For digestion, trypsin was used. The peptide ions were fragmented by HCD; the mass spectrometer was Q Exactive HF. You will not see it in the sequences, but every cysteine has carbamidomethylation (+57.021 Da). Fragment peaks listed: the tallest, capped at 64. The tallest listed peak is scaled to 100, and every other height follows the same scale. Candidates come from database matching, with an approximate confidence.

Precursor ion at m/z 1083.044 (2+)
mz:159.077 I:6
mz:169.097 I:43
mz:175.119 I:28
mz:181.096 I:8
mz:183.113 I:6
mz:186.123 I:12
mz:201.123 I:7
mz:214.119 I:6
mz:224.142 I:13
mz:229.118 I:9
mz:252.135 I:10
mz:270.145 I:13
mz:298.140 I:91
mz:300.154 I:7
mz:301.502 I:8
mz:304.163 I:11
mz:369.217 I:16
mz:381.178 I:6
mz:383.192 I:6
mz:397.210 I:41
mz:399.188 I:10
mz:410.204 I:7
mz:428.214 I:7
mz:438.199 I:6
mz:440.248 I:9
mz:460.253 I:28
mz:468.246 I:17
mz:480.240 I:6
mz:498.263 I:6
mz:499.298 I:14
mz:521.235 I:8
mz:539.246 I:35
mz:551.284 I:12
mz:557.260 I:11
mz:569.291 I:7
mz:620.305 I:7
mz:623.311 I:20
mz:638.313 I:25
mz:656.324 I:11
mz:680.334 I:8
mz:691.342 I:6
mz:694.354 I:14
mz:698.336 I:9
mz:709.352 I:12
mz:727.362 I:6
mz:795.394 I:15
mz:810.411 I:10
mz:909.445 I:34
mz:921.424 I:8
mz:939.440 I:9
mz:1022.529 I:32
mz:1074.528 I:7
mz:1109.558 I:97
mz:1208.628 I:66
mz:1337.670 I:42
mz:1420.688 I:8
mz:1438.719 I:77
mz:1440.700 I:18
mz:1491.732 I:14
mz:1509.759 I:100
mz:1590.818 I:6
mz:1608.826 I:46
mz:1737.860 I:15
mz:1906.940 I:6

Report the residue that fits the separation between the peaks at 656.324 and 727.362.
That is a gap of 71.038, so it matches alanine (A) (residue mass 71.037).

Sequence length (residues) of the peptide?
Residues: 21.

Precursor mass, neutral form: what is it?
2164.073 Da = 2 × (m/z − 1.00728).

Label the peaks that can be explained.
y1 at 175.119; y2 at 304.163; y4 at 460.253; y5 at 623.311; y6 at 694.354; y7 at 795.394; y8 at 909.445; y9 at 1022.529; y10 at 1109.558; y11 at 1208.628; y12 at 1337.670; y13 at 1438.719; y14 at 1509.759; y15 at 1608.826; y16 at 1737.860; b2 at 159.077; b5 at 428.214; b6 at 557.260; b7 at 656.324; b8 at 727.362; y14-H2O at 1491.732; y15-H2O at 1590.818; b5-H2O at 410.204; b6-H2O at 539.246; b7-H2O at 638.313; b8-H2O at 709.352; b10-H2O at 939.440; precursor-NH3++ at 1074.528; int(PA) at 169.097; int(SL-H2O) at 183.113; int(SL) at 201.123; int(EV) at 229.118; int(TPA-H2O) at 252.135; int(TPA) at 270.145; int(PAE) at 298.140; int(AEV) at 300.154; int(PAEV) at 397.210; int(TPAE) at 399.188; int(PAEVA) at 468.246; int(PAEVAT) at 569.291

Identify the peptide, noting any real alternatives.
TGTPAEVATEVSLNTAYGVER (prob. 0.99)